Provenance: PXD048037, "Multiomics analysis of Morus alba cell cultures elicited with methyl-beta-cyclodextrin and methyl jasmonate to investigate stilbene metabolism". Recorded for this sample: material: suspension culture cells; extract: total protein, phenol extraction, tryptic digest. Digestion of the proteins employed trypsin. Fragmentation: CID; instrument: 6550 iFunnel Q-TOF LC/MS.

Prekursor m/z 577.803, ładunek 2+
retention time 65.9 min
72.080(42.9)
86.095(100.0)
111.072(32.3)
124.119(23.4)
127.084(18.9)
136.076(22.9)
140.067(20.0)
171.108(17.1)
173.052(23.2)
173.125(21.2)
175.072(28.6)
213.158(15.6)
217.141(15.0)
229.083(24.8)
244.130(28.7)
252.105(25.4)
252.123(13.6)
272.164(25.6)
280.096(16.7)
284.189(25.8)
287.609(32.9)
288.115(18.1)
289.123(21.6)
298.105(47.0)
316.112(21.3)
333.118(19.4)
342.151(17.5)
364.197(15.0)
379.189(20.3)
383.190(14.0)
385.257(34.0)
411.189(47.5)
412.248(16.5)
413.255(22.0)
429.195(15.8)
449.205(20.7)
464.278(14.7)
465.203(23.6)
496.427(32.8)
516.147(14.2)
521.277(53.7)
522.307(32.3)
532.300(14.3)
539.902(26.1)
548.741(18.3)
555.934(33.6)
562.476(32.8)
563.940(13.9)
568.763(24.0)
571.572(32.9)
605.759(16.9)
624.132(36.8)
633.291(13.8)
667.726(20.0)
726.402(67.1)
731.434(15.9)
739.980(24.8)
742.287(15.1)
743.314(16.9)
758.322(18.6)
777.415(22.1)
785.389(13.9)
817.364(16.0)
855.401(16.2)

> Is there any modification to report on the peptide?
Affirmative: acetylation on the N-terminus.

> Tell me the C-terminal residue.
That is arginine (R).

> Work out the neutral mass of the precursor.
M = (m/z − 1.00728) × 2 = 1153.591 Da.

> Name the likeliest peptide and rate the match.
#1 [Acetyl]-ADSIFGHPLR (confidence 98%)

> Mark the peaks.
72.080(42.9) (n/a)
86.095(100.0) (Imm-L/I)
111.072(32.3) (n/a)
124.119(23.4) (n/a)
127.084(18.9) (n/a)
136.076(22.9) (n/a)
140.067(20.0) (n/a)
171.108(17.1) (n/a)
173.052(23.2) (n/a)
173.125(21.2) (n/a)
175.072(28.6) (n/a)
213.158(15.6) (n/a)
217.141(15.0) (n/a)
229.083(24.8) (b2)
244.130(28.7) (n/a)
252.105(25.4) (n/a)
252.123(13.6) (n/a)
272.164(25.6) (n/a)
280.096(16.7) (n/a)
284.189(25.8) (n/a)
287.609(32.9) (n/a)
288.115(18.1) (a3)
289.123(21.6) (n/a)
298.105(47.0) (b3-H2O)
316.112(21.3) (b3)
333.118(19.4) (n/a)
342.151(17.5) (n/a)
364.197(15.0) (n/a)
379.189(20.3) (n/a)
383.190(14.0) (n/a)
385.257(34.0) (y3)
411.189(47.5) (b4-H2O)
412.248(16.5) (n/a)
413.255(22.0) (n/a)
429.195(15.8) (b4)
449.205(20.7) (n/a)
464.278(14.7) (n/a)
465.203(23.6) (n/a)
496.427(32.8) (n/a)
516.147(14.2) (n/a)
521.277(53.7) (y9²⁺)
522.307(32.3) (y4)
532.300(14.3) (n/a)
539.902(26.1) (n/a)
548.741(18.3) (n/a)
555.934(33.6) (n/a)
562.476(32.8) (n/a)
563.940(13.9) (n/a)
568.763(24.0) (n/a)
571.572(32.9) (n/a)
605.759(16.9) (n/a)
624.132(36.8) (n/a)
633.291(13.8) (b6)
667.726(20.0) (n/a)
726.402(67.1) (y6)
731.434(15.9) (n/a)
739.980(24.8) (n/a)
742.287(15.1) (n/a)
743.314(16.9) (n/a)
758.322(18.6) (n/a)
777.415(22.1) (n/a)
785.389(13.9) (n/a)
817.364(16.0) (n/a)
855.401(16.2) (n/a)

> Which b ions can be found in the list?
b2, b3, b4 and b6.

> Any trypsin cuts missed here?
No.

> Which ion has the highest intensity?
m/z 86.095 is labelled Imm-L/I, which refers to the immonium ion of leucine or isoleucine.

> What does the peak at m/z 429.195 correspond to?
m/z 429.195, ion b4, the first 4 residues (ADSI), charge 1+.